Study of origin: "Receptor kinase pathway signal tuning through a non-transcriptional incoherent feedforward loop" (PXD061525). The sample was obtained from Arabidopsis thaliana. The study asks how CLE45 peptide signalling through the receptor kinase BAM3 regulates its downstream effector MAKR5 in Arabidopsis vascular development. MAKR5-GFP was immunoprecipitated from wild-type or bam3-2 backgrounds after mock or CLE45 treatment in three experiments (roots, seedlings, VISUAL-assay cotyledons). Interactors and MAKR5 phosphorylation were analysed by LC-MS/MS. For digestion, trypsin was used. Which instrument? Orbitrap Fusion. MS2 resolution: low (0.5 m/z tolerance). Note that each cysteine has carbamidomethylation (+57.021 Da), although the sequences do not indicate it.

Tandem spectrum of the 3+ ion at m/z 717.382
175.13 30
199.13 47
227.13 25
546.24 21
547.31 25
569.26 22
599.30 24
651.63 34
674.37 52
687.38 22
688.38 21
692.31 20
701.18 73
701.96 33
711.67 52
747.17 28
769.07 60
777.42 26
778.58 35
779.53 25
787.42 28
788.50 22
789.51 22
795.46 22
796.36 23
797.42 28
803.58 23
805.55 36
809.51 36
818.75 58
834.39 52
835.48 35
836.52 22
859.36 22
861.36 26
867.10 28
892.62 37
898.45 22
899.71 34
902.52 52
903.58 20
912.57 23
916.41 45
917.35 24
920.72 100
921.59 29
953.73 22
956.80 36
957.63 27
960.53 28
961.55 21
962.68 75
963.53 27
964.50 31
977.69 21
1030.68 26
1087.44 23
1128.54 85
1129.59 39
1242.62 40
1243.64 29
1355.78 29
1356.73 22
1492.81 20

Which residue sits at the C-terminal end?
Arginine [R].

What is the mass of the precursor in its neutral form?
2149.124 Da, the result of (m/z minus 1.00728) times 3.

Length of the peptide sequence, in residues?
19 amino acid residues.

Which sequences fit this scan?
LLCSAIHLNPEDLGSLIER (firm)

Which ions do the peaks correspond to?
1128.54: y10, 962.68: y17 2+, 902.52: y8, 674.37: y6, 711.67: precursor-H2O 3+, 199.13: a2, 1242.62: y11, 1129.59: y10 13C, 175.13: y1, 1243.64: y11 13C, 1355.78: y12, 787.42: y7, 747.17: y13 2+, 777.42: b7-H2O, 227.13: b2, 599.30: y5-H2O, 803.58: y14 2+, 1356.73: y12 13C, 795.46: b7, 903.58: y8 13C, 1492.81: y13

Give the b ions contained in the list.
b2 and b7.

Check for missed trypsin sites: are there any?
No, none.